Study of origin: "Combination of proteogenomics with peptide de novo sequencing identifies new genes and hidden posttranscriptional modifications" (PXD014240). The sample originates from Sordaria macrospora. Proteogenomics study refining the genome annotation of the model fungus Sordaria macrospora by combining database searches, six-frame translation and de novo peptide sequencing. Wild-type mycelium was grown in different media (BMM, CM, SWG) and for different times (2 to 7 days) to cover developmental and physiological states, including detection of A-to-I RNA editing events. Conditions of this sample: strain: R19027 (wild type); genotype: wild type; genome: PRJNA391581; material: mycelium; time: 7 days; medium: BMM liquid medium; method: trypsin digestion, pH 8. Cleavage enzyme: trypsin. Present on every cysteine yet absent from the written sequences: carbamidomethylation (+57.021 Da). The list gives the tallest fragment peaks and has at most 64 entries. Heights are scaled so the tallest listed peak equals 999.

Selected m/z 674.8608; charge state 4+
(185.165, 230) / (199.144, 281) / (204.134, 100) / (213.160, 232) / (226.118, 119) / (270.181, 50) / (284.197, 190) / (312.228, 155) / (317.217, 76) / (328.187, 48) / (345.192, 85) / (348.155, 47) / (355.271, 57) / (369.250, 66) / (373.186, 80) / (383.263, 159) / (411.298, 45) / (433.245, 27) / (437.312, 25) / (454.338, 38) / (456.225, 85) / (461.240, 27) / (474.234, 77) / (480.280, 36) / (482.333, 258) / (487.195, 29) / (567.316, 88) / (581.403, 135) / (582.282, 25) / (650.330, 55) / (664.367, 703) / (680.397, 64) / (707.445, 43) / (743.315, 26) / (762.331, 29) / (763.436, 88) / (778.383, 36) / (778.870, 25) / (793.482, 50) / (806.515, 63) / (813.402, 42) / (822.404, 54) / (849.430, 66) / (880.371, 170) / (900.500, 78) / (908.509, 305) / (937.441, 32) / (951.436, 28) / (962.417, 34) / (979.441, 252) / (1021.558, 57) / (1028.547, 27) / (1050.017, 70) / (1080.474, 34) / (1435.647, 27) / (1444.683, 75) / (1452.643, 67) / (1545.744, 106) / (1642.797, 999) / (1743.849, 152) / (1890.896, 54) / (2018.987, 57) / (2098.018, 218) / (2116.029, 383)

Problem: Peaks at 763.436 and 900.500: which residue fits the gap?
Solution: Gap of 137.064 observed, consistent with residue mass 137.059 for histidine (H).

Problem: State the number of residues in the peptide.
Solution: It has 25 residues.

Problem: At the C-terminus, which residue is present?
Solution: Lysine, symbol K.

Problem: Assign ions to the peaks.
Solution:
  1642.797 y14
  664.367 y6
  2116.029 y19
  199.144 b2
  482.333 b5
  213.160 internal VL
  185.165 internal VL-CO
  2098.018 y19-H2O
  284.197 internal LVA
  383.263 internal VLVA
  312.228 b3
  1743.849 y15
  581.403 b6
  226.118 internal PGA
  1545.744 y13
  204.134 y2
  567.316 y5
  763.436 y7
  373.186 internal PGAF
  900.500 y8
  474.234 internal PGAFT
  317.217 y3
  1444.683 y12
  1050.017 y19-NH3^2+
  806.515 b9
  2018.987 y18
  1890.896 y16
  270.181 internal VAV
  348.155 internal PSY
  411.298 b4
  813.402 y14-NH3^2+
  454.338 a5
  480.280 y4
  937.441 y16-NH3^2+
  487.195 internal PTCQ
  461.240 internal PSYL
  1028.547 y9
  743.315 internal PTCQQQ

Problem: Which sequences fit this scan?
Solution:
1) VVLVAVPGAFTPTCQQQHVPSYLGK (confidence 99%)